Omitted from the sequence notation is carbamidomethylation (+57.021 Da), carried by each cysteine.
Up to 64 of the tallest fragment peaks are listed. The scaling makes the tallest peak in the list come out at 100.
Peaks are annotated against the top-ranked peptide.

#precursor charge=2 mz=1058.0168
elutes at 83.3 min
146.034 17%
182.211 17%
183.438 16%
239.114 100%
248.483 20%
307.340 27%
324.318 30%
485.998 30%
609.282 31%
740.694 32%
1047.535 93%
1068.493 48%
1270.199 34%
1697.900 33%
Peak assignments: 239.114 is b2, 609.282 is y5, 1047.535 is y9, 1068.493 is b10
Likeliest peptide: HTTQGEAEITPLEVEAFDK (confidence 60%)
Precursor neutral mass: 2114.019 Da

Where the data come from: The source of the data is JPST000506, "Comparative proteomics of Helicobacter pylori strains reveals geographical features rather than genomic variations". Experimental condition: organism: Helicobacter pylori. The protease used was trypsin.